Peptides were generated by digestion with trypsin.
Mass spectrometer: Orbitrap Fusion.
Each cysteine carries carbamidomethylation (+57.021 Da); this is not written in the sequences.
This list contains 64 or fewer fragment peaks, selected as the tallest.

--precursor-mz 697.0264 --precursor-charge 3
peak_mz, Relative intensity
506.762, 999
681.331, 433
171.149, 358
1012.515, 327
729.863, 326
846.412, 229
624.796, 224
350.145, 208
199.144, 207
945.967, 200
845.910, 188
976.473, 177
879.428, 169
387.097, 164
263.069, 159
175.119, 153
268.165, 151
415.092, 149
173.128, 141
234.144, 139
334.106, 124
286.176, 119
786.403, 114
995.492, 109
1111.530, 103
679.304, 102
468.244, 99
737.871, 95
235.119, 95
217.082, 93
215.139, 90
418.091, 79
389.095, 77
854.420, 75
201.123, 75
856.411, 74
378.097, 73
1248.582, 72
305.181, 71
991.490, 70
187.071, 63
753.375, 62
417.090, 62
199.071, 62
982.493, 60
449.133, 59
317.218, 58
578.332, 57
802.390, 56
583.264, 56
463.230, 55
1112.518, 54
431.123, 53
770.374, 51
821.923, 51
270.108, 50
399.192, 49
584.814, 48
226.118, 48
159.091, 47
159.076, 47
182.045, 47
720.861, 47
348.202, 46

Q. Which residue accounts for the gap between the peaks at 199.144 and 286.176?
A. The gap comes to 87.032. The residue that fits is serine (S), residue mass 87.032.

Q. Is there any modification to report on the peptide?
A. No reportable modification.

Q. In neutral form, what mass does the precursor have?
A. Take the m/z, subtract 1.00728, multiply what remains by 3, and you get 2088.057 Da.

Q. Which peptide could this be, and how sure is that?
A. VVSISELPHDPQPRPMMR
ID confidence: very strong

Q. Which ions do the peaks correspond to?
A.
y1 175.12
y8 1012.52
y8 2+ 506.76
y11 2+ 681.33
y12 2+ 737.87
y13 2+ 802.39
y14 2+ 845.91
y16 2+ 945.97
b2 199.14
b3 286.18
y6-NH3 770.37
b3-H2O 268.17
a2 171.15
int. SI-CO 173.13
int. SE-H2O 199.07
int. SI 201.12
int. SE 217.08
int. PQ 226.12
int. PH 235.12
int. LPH 348.20
int. PHD 350.15
int. LPHD 463.23
y14 2+ isotope 846.41
Probable second peptide in the scan: ADM(ox)DALPIHEQTGLDYASK [z=3] - b2 187.07, y2 234.14, y3 305.18, b3 334.11, b4 449.13, y4 468.24, y7 753.38, y8 854.42, y10 1111.53, y11 1248.58